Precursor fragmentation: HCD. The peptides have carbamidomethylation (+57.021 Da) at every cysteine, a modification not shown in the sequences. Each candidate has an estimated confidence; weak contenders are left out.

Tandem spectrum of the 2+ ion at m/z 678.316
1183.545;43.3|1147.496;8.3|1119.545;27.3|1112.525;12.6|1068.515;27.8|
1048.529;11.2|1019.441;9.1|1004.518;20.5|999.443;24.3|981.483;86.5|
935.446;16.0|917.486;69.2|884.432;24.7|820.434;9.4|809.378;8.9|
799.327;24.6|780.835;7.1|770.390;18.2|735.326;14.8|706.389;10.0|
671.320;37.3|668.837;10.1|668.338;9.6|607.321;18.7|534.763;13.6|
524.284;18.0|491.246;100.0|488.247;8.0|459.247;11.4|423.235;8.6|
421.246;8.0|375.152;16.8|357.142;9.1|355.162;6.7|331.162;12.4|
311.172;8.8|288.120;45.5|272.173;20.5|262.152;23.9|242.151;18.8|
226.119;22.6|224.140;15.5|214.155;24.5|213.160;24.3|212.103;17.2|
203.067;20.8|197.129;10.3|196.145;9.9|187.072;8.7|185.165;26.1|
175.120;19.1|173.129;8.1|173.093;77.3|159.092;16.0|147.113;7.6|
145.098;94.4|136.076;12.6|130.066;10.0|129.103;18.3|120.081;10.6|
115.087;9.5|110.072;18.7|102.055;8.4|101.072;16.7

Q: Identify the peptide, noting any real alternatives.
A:
#1 TADSPNVM[Oxidation]TTFR, 0.99

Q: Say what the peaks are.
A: imm. F = 120.081, a2 = 145.098, b2 = 173.093, y1 = 175.120, int. AD = 187.072, int. DS = 203.067, int. PN = 212.103, b3 = 288.120, int. PNV = 311.172, b4-H2O = 357.142, b4 = 375.152, y3 = 423.235, y8-CH4SO^2 = 459.247, y8^2 = 491.246, y4 = 524.284, y9^2 = 534.763, y5-CH4SO = 607.321, y5 = 671.320, y6-CH4SO = 706.389, y6 = 770.390, y7-CH4SO = 820.434, y7 = 884.432, y8-CH4SO = 917.486, y8 = 981.483, y9-CH4SO = 1004.518, y9 = 1068.515, y10-CH4SO = 1119.545, y10 = 1183.545

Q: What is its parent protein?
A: tRNA methyltransferase 10 homolog C (TRMT10C, Q7L0Y3), residues 291 to 302.

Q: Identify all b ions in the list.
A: b2, b3 and b4.

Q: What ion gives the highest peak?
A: The ion y8^2 accounts for m/z 491.246: the last 8 residues (PNVMTTFR), charge 2+.

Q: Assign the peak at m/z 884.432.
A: That peak, m/z 884.432, is y7: the last 7 residues (NVMTTFR), charge 1+.